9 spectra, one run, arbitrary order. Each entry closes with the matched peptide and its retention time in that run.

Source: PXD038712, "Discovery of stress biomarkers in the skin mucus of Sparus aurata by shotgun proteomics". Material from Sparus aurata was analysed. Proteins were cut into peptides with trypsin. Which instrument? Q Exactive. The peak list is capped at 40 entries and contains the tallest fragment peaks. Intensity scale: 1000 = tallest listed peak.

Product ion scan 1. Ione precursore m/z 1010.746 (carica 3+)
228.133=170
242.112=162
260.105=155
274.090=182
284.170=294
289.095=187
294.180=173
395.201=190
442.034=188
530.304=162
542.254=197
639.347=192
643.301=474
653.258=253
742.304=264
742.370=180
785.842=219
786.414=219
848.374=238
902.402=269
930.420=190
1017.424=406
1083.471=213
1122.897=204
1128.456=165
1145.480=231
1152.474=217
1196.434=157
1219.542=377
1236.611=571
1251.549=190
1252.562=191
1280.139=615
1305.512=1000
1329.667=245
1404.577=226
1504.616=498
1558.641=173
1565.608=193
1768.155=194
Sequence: WPLELFC(cam)SADSC(cam)C(cam)VC(cam)QDC(cam)VTEEHK, firm
Matched peaks:
ion	m/z
y2	284.170
y4	542.254
y5	643.301
y6	742.370
y7	902.402
y8	1017.424
y9	1145.480
y10	1305.512
y10²⁺	653.258
y11	1404.577
y18²⁺	1122.897
y19²⁺	1196.434
b5	639.347
b6	786.414
b10	1219.542
y3-H2O	395.201
y9-NH3	1128.456
C(cam)V internal	260.105
C(cam)Q internal	289.095
Recorded at 127.3 min

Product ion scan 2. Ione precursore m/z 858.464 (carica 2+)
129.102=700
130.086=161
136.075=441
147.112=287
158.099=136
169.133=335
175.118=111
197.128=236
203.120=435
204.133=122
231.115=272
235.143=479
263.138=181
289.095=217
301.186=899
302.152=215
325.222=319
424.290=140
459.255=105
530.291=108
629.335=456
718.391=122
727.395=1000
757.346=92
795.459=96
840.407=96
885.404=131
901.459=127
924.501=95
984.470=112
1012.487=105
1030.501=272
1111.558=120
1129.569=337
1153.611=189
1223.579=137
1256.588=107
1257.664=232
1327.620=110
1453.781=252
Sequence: YVPVKVEELEAGTPGK, firm
Matched peaks:
ion	m/z
y1	147.112
y2	204.133
y3	301.186
y6	530.291
y9	901.459
y10	1030.501
y11	1129.569
y14	1453.781
y14²⁺	727.395
b2	263.138
b4	459.255
b11	1257.664
b11²⁺	629.335
y1-H2O	129.102
y1-NH3	130.086
y10-H2O	1012.487
y11-H2O	1111.558
y14-H2O²⁺	718.391
a2	235.143
VP-CO internal	169.133
VP internal	197.128
PVK internal	325.222
VPVK internal	424.290
imm(Y)	136.075
Recorded at 69.7 min

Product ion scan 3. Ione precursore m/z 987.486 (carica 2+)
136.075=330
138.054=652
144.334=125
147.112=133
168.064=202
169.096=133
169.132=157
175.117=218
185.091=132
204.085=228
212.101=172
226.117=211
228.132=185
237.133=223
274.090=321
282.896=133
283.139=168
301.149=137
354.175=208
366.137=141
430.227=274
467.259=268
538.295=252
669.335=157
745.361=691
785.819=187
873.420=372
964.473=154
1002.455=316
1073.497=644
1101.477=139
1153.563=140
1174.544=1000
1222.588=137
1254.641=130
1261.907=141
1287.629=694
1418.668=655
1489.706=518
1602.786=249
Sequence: AAAGTLAMLTAEQPELC(cam)AR, good
Matched peaks:
ion	m/z
y1	175.117
y6	745.361
y7	873.420
y8	1002.455
y9	1073.497
y10	1174.544
y11	1287.629
y12	1418.668
y13	1489.706
y14	1602.786
b5-H2O	354.175
b6-H2O	467.259
b7-H2O	538.295
b8-H2O	669.335
QP internal	226.117
AAGT internal	301.149
Recorded at 115.6 min

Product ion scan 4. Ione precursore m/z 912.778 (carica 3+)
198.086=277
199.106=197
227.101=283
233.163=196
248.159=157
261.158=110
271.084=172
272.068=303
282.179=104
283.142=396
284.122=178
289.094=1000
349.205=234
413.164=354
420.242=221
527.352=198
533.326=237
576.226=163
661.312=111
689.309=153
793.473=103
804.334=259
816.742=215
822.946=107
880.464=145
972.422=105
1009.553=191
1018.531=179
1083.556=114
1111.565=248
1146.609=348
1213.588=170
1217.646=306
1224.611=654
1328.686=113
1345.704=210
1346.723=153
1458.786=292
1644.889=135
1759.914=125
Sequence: C(cam)QPEGEYLDSVIQAHTDFILATTK, firm
Matched peaks:
ion	m/z
y2	248.159
y3	349.205
y4	420.242
y5	533.326
y7	793.473
y9	1009.553
y10	1146.609
y11	1217.646
y12	1345.704
y13	1458.786
y15	1644.889
y15²⁺	822.946
y16	1759.914
y16²⁺	880.464
y18²⁺	1018.531
y20²⁺	1111.565
y22²⁺	1224.611
y22³⁺	816.742
b2	289.094
b17²⁺	972.422
y12-NH3	1328.686
b2-H2O	271.084
b2-NH3	272.068
PE-CO internal	199.106
PE internal	227.101
FI-CO internal	233.163
FI internal	261.158
PEG internal	284.122
PEGE internal	413.164
PEGEY internal	576.226
PEGEYL internal	689.309
Recorded at 142.0 min

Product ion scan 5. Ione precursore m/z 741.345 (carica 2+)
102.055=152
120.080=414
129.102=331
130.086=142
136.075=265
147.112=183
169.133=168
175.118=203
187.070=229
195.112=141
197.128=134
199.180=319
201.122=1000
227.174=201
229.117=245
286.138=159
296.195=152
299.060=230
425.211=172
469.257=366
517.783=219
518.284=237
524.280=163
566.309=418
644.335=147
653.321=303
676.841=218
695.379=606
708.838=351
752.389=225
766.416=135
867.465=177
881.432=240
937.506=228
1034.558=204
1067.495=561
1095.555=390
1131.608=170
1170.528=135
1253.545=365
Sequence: DIGEGEEVEVYSR, firm
Matched peaks:
ion	m/z
y1	175.118
y3	425.211
y4	524.280
y5	653.321
y6	752.389
y7	881.432
y9	1067.495
b2	229.117
b3	286.138
a2	201.122
imm(E)	102.055
imm(Y)	136.075
Probable second peptide in the scan: SGGFPPPPVPSTPSR (2+, m/z 740.39): y6 644.335, y9 937.506, y10 1034.558, y11 1131.608
Recorded at 68.6 min

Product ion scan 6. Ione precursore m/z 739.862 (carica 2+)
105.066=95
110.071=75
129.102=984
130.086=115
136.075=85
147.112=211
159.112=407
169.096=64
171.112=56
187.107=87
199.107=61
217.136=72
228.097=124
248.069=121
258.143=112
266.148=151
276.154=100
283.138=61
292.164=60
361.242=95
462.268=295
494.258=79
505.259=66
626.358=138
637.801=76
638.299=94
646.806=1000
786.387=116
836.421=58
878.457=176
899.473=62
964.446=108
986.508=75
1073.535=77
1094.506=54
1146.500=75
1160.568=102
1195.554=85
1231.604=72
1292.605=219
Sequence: SVPTEEARDFAEK, firm
Matched peaks:
ion	m/z
y1	147.112
y2	276.154
y4	494.258
y7	836.421
y9	1094.506
y10	1195.554
y11	1292.605
y11²⁺	646.806
b2	187.107
y1-H2O	129.102
y1-NH3	130.086
y2-H2O	258.143
y11-H2O²⁺	637.801
y11-NH3²⁺	638.299
b2-H2O	169.096
b3-H2O	266.148
a2	159.112
PT-CO internal	171.112
PT internal	199.107
Recorded at 38.9 min

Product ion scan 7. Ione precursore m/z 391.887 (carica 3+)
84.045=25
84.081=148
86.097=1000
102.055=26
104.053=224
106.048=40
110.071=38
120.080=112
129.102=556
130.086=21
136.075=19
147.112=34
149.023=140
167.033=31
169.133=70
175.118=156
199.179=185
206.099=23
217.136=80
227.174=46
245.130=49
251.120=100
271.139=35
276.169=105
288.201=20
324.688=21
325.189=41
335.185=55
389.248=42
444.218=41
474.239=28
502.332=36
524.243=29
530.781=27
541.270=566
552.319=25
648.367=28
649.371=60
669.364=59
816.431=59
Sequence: ILMFKPGPDR, firm
Matched peaks:
ion	m/z
y1	175.118
y4	444.218
y5	541.270
y5²⁺	271.139
y6	669.364
y6²⁺	335.185
y7	816.431
y8²⁺	474.239
y9²⁺	530.781
b2	227.174
y5-NH3	524.243
a2	199.179
LM-CO internal	217.136
LM internal	245.130
FK internal	276.169
imm(K-NH3)	84.081
imm(L/I)	86.097
imm(M)	104.053
imm(F)	120.080
Recorded at 65.5 min

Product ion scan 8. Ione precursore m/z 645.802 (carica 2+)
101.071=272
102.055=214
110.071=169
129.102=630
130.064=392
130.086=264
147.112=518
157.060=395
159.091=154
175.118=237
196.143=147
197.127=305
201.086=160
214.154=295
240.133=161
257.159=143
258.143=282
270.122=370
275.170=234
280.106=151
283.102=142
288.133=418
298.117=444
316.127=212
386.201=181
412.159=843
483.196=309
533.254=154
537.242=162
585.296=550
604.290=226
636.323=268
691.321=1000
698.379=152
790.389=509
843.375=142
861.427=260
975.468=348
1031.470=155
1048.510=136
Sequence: EWNAVSAEEQK, firm
Matched peaks:
ion	m/z
y1	147.112
y2	275.170
y4	533.254
y5	604.290
y6	691.321
y7	790.389
y8	861.427
y9	975.468
b2	316.127
y1-H2O	129.102
y1-NH3	130.086
y2-H2O	257.159
y2-NH3	258.143
y3-H2O	386.201
b2-H2O	298.117
b3-H2O	412.159
b4-H2O	483.196
a1	102.055
a2	288.133
AE internal	201.086
imm(Q)	101.071
imm(W)	159.091
Recorded at 40.2 min

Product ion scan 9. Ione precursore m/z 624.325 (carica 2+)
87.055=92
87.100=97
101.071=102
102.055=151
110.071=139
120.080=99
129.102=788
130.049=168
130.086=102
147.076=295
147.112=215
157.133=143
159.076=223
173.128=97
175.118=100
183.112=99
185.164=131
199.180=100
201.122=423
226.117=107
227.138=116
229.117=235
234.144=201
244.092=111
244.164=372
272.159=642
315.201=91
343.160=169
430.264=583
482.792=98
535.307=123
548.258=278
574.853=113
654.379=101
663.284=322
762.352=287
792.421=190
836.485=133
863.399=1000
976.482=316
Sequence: TGLITVDQMNR, firm
Matched peaks:
ion	m/z
y1	175.118
y4	548.258
y5	663.284
y6	762.352
y7	863.399
y8	976.482
b2	159.076
b3	272.159
a3	244.164
VDQ internal	343.160
imm(N)	87.055
imm(Q)	101.071
Recorded at 66.3 min